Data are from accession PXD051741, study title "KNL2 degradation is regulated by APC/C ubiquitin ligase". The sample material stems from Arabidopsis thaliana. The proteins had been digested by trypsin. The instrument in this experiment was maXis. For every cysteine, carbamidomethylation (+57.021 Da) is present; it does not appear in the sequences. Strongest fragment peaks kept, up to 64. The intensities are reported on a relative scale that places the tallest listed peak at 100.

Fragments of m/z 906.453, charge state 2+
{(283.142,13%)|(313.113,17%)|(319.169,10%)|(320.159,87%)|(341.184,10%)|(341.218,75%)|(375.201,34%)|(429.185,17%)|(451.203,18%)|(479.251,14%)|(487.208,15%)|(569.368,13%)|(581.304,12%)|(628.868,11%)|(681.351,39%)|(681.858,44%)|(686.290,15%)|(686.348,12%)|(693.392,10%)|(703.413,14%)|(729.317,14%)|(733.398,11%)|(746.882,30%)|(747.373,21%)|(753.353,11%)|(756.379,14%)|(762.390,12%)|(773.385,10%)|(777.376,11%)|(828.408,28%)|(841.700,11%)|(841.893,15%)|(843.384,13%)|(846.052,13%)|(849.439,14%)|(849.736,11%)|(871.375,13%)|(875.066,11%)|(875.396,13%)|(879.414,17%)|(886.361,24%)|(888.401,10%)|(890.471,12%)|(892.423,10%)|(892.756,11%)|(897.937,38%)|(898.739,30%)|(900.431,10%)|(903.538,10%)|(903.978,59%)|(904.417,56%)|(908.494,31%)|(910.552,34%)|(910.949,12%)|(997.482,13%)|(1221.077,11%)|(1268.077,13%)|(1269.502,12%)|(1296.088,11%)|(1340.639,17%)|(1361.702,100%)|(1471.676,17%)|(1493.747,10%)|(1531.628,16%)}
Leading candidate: GVYMPLTNSLEEHPPK
Match confidence: very likely, 90%
Close rivals: none found
Elemental formula: C81H126N20O25S
Calculated monoisotopic mass: 1810.8924 Da
Matched intensity: 37%
Bond coverage: 6 of 15
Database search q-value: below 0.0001
Stretches of unproven order: G1-V2, P5-T7, N8-S9, L10-H13, P14-K16
Peak annotations: [(341.218, "y3"), (849.439, "y7"), (1361.702, "y12"), (681.351, "y12^2"), (746.882, "y13^2"), (828.408, "y14^2"), (320.159, "b3"), (451.203, "b4"), (762.390, "b7"), (1471.676, "b13"), (897.937, "prec-NH3^2"), (681.858, "y12^2 iso1")]